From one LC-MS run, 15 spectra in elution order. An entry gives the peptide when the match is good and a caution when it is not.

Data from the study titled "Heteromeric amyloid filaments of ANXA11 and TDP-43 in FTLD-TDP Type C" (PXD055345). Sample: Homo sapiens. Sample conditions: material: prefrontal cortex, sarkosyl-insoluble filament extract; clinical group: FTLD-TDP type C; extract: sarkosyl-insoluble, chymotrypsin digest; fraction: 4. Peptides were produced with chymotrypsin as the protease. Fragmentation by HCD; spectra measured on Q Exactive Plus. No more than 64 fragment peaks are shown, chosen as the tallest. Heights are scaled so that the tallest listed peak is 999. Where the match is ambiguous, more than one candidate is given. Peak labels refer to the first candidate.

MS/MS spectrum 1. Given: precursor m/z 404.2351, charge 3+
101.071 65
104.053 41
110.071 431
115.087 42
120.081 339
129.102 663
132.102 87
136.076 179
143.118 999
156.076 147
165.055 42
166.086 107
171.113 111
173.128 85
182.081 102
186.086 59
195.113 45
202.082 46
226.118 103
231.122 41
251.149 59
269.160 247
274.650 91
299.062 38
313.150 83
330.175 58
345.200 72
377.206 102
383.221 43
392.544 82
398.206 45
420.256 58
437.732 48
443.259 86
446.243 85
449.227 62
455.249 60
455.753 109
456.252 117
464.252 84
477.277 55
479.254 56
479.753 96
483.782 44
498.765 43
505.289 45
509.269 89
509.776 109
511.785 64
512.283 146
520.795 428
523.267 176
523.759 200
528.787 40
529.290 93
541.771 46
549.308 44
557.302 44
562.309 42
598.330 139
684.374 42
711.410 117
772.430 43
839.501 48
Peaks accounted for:
| m/z | ion |
|---|---|
| 110.071 | immonium H |
| 132.102 | y1 |
| 143.118 | a2 |
| 171.113 | b2 |
| 251.149 | y2-H2O |
| 269.160 | y2 |
| 330.175 | internal SNK |
| 420.256 | y7++ |
| 443.259 | internal LSNK |
| 477.277 | y8++ |
| 511.785 | y9-H2O++ |
| 512.283 | y9-NH3++ |
| 520.795 | y9++ |
| 598.330 | y5 |
| 711.410 | y6 |
| 839.501 | y7 |
Match: GLSNKINSKHL [high]

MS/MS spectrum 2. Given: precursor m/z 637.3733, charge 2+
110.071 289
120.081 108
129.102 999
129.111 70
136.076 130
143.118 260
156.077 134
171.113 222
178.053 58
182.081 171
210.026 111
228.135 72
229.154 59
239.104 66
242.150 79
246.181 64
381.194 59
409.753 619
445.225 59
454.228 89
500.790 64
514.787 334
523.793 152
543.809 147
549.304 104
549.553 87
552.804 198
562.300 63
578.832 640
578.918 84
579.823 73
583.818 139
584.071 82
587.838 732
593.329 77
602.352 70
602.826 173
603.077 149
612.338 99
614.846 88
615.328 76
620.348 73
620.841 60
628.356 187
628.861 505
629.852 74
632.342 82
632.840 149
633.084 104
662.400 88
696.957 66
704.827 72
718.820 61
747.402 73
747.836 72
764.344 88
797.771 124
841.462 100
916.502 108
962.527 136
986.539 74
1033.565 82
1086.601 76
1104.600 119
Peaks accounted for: -
Match: unidentified

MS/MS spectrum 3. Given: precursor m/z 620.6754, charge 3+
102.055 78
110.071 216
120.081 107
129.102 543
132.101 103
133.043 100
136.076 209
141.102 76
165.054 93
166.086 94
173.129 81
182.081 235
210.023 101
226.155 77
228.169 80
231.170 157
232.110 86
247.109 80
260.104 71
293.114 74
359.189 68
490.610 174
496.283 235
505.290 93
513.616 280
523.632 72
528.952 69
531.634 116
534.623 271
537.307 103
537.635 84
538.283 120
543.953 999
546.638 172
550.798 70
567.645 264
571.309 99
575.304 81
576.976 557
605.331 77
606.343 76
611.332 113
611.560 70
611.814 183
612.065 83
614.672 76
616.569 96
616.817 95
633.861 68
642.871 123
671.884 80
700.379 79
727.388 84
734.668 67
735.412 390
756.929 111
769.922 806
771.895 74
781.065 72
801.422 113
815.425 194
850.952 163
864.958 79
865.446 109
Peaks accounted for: -
Match: not identified

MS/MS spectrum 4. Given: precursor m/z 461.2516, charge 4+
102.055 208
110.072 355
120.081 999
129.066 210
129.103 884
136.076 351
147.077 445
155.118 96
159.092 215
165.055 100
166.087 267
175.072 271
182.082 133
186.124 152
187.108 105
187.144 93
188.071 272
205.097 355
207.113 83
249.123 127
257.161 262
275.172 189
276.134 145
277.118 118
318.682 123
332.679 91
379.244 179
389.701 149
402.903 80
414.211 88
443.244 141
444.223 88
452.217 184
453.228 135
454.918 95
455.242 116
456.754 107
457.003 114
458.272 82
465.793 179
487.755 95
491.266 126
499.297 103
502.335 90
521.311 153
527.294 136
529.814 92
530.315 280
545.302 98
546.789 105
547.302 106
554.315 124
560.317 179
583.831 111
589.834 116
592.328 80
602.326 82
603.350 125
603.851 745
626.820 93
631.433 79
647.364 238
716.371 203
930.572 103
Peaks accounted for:
| m/z | ion |
|---|---|
| 102.055 | immonium E |
| 110.072 | immonium H |
| 136.076 | immonium Y |
| 147.077 | y2-NH3++ |
| 182.082 | y1 |
| 332.679 | b5++ |
| 389.701 | b6++ |
| 414.211 | b3 |
| 456.754 | precursor-H2O++++ |
| 457.003 | precursor-NH3++++ |
| 499.297 | a4 |
| 527.294 | b4 |
| 554.315 | b13+++ |
| 589.834 | y9++ |
Match: REQIHNLEDRLKKY [medium]

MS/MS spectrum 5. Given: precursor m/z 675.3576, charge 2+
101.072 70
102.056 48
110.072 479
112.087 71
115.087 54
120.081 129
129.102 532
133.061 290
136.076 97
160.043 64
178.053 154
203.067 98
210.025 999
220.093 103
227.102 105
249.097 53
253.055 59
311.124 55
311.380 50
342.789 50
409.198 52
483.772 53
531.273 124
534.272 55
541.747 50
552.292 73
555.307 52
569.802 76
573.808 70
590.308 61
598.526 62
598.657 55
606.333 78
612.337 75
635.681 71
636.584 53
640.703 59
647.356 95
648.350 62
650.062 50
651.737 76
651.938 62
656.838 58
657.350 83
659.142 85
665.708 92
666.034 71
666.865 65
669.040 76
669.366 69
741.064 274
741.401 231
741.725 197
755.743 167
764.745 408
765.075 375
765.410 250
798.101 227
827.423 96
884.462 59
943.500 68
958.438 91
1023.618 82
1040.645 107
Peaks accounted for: -
Match: none found

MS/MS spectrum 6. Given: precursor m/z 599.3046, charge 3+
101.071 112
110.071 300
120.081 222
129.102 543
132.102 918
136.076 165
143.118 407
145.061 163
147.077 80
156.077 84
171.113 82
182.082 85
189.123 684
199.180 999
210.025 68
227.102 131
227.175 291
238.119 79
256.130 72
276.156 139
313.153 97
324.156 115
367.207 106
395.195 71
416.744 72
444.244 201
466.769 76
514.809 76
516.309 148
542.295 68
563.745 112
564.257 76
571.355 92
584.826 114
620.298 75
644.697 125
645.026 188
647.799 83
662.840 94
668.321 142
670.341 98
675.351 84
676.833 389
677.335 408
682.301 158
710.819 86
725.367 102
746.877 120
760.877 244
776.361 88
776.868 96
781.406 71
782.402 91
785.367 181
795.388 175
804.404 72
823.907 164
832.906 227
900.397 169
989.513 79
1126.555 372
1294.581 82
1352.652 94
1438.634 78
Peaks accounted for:
| m/z | ion |
|---|---|
| 110.071 | immonium H |
| 132.102 | y1 |
| 145.061 | internal GS |
| 171.113 | y2-H2O |
| 189.123 | y2 |
| 199.180 | a2 |
| 227.102 | internal PE |
| 227.175 | b2 |
| 238.119 | internal PAS-H2O |
| 256.130 | internal PAS |
| 276.156 | y3 |
| 324.156 | internal PEP |
| 395.195 | y8-H2O++ |
| 444.244 | y5 |
| 668.321 | b13-NH3++ |
| 670.341 | y7 |
| 676.833 | b13++ |
| 677.335 | b13++ isotope |
| 725.367 | b14++ |
| 760.877 | b15++ |
| 776.361 | y16-H2O++ |
| 776.868 | y16-H2O++ isotope |
| 785.367 | y16++ |
| 795.388 | b16-H2O++ |
| 804.404 | b16++ |
| 823.907 | b17-H2O++ |
| 832.906 | b17++ |
| 989.513 | b10 |
| 1126.555 | b11 |
| 1352.652 | b13 |
Match: LIGSTKSNMGHPEPASGL [fairly high]

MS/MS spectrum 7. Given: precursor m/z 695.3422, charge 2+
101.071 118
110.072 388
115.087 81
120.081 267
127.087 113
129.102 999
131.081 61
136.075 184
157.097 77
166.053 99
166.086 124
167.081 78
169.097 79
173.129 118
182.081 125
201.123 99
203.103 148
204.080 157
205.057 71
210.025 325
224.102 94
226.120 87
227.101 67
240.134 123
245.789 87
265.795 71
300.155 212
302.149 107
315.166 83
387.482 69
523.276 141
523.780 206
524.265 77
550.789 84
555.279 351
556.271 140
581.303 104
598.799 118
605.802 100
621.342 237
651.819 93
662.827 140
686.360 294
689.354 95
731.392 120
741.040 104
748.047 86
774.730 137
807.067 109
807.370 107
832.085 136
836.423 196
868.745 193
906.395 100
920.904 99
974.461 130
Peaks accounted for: -
Match: no confident match

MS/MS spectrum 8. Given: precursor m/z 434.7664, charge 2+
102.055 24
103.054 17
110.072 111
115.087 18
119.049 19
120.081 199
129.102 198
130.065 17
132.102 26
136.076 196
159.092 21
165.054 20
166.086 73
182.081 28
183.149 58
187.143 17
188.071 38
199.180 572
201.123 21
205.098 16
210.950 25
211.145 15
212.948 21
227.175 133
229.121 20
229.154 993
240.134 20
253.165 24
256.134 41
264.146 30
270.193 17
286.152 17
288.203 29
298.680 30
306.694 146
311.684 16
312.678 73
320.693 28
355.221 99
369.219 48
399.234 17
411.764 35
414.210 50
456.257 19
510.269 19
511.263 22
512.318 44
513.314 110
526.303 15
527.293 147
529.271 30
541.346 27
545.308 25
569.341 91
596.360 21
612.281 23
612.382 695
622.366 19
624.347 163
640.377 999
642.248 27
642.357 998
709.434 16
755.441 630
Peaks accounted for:
| m/z | ion |
|---|---|
| 102.055 | immonium E |
| 132.102 | y1 |
| 199.180 | a2 |
| 211.145 | y2-H2O |
| 227.175 | b2 |
| 229.154 | y2 |
| 286.152 | internal ER |
| 311.684 | b6-H2O++ |
| 312.678 | y6-H2O++ |
| 320.693 | b6++ |
| 369.219 | b7++ |
| 399.234 | internal LER |
| 414.210 | internal ERGA |
| 456.257 | internal LERG |
| 512.318 | b4 |
| 513.314 | y5 |
| 541.346 | a5 |
| 569.341 | b5 |
| 612.382 | a6 |
| 622.366 | b6-H2O |
| 624.347 | y6-H2O |
| 640.377 | b6 |
| 642.357 | y6 |
| 755.441 | y7 |
Match: LLERGAPL [fairly high]

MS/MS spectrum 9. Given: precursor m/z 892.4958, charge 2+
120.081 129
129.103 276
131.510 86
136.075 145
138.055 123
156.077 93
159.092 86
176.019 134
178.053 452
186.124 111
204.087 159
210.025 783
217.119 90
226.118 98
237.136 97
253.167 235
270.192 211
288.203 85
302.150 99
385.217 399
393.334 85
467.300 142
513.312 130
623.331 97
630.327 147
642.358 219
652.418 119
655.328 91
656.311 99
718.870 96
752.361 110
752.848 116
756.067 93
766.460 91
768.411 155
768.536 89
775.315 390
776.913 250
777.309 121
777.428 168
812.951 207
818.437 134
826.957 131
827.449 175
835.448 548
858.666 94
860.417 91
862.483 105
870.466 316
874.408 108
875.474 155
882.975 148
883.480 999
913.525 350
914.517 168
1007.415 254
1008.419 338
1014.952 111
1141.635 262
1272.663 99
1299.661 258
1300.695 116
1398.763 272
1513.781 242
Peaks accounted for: -
Match: no confident match

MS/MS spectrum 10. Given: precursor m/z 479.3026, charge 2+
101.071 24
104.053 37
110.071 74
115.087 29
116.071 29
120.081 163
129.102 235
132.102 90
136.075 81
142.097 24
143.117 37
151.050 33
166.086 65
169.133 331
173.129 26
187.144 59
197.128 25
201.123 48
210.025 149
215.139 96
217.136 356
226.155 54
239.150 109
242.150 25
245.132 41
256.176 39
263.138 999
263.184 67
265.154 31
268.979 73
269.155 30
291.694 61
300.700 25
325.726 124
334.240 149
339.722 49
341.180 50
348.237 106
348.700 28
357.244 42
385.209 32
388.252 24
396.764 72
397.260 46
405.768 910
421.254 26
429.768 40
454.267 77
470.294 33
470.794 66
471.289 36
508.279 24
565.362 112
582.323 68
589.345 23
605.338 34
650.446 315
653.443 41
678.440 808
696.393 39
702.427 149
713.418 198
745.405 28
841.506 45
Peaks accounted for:
| m/z | ion |
|---|---|
| 120.081 | immonium F |
| 166.086 | y1 |
| 239.150 | b2-NH3 |
| 256.176 | b2 |
| 263.138 | y2 |
| 263.184 | b4++ |
| 291.694 | b5++ |
| 339.722 | b6-NH3++ |
| 348.237 | b6++ |
| 388.252 | b7-NH3++ |
| 396.764 | b7++ |
| 421.254 | y7-NH3++ |
| 429.768 | y7++ |
| 470.294 | precursor-H2O++ |
| 470.794 | precursor-NH3++ |
| 565.362 | b5-NH3 |
| 589.345 | y5 |
| 678.440 | b6-NH3 |
| 702.427 | y6 |
| 841.506 | y7-NH3 |
Match: VRLRGLPF [high]

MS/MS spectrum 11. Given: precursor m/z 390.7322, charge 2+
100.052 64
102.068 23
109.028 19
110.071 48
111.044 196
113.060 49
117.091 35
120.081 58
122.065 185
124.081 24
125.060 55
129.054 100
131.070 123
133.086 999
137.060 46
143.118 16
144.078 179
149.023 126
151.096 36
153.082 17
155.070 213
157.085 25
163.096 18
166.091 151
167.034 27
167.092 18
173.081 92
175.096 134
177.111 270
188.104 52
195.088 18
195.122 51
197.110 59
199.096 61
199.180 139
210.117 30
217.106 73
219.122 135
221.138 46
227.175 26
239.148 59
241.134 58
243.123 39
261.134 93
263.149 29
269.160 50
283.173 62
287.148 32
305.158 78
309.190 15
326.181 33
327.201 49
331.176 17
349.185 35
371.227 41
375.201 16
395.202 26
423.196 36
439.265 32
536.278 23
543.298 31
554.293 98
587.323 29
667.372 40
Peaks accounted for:
| m/z | ion |
|---|---|
| 110.071 | immonium H |
| 199.180 | a2 |
| 227.175 | b2 |
| 269.160 | y2 |
| 326.181 | y3 |
| 439.265 | y4 |
| 536.278 | y5-H2O |
| 554.293 | y5 |
| 667.372 | y6 |
Match: LLDLGHL [fairly high]

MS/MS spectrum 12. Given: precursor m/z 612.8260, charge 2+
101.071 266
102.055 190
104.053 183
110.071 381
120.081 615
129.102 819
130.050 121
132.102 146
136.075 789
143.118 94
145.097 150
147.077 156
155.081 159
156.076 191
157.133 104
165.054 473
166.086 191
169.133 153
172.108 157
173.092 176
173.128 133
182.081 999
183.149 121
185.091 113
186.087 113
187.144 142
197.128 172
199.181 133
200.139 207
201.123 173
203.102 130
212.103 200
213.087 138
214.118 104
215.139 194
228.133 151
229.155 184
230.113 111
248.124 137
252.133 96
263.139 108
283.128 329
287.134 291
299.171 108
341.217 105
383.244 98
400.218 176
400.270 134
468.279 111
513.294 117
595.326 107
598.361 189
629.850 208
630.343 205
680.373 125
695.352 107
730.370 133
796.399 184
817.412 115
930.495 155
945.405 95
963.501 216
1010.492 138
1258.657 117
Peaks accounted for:
| m/z | ion |
|---|---|
| 136.075 | immonium Y |
| 145.097 | a2 |
| 155.081 | b2-H2O |
| 173.092 | b2 |
| 182.081 | y1 |
| 212.103 | internal GAT-H2O |
| 230.113 | internal GAT |
| 283.128 | y2 |
| 287.134 | b3 |
| 299.171 | internal ANL |
| 341.217 | internal NLL |
| 400.218 | b4 |
Match: TANLLLSGATTY [fairly high]

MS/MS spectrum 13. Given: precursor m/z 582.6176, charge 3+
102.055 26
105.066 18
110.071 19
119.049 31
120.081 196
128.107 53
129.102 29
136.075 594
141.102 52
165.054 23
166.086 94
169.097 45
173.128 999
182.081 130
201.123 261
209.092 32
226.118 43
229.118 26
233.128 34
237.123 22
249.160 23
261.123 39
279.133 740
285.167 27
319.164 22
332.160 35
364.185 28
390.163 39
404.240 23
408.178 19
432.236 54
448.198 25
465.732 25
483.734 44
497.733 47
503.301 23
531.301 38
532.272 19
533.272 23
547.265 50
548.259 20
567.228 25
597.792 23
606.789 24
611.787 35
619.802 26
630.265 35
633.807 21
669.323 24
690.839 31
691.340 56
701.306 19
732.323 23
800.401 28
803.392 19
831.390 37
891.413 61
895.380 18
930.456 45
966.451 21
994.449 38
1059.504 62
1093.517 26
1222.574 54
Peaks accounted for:
| m/z | ion |
|---|---|
| 120.081 | immonium F |
| 136.075 | immonium Y |
| 182.081 | y1 |
| 279.133 | y2 |
| 465.732 | y7++ |
| 547.265 | b10++ |
| 930.456 | y7 |
| 1093.517 | b10 |
Match: (pyro)-QASIYRGGYNRFAPY [very low]

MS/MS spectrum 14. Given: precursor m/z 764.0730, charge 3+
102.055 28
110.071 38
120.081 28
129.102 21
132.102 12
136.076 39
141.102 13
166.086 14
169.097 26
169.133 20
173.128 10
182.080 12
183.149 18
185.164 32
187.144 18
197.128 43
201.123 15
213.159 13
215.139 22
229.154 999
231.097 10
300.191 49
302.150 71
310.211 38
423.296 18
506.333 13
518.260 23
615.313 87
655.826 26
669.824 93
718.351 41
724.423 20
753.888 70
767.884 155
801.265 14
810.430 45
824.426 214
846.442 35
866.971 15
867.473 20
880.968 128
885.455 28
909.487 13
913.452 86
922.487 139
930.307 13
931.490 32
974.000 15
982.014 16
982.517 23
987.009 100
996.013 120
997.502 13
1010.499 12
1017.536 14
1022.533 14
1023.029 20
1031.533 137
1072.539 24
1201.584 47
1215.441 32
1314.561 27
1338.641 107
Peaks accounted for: -
Match: unassigned

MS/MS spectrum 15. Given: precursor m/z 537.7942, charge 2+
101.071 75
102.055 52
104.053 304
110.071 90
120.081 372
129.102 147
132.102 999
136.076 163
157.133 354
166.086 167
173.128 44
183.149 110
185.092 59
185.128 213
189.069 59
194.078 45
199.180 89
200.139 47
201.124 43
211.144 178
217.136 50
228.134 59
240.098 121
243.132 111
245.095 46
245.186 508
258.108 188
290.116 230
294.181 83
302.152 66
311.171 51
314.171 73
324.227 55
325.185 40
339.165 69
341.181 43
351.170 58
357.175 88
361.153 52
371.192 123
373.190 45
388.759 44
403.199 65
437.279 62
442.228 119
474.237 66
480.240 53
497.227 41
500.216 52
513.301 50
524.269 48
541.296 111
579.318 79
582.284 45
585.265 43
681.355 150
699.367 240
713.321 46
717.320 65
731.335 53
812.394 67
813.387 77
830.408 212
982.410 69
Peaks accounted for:
| m/z | ion |
|---|---|
| 101.071 | immonium Q |
| 102.055 | immonium E |
| 104.053 | immonium M |
| 132.102 | y1 |
| 157.133 | a2 |
| 173.128 | internal VT-CO |
| 185.128 | b2 |
| 189.069 | internal GM |
| 200.139 | internal QV-CO |
| 201.124 | internal VT |
| 228.134 | internal QV |
| 240.098 | internal EQ-H2O |
| 243.132 | internal IE |
| 245.186 | y2 |
| 258.108 | internal EQ |
| 290.116 | internal TGM |
| 302.152 | internal GML |
| 314.171 | b3 |
| 339.165 | internal EQV-H2O |
| 357.175 | internal EQV |
| 371.192 | internal IEQ |
| 403.199 | internal TGML |
| 442.228 | b4 |
| 513.301 | a5 |
| 524.269 | b5-NH3 |
| 541.296 | b5 |
| 681.355 | b7-H2O |
| 699.367 | b7 |
| 812.394 | b8-H2O |
| 813.387 | b8-NH3 |
| 830.408 | b8 |
Match: AIEQVTGMLL [high]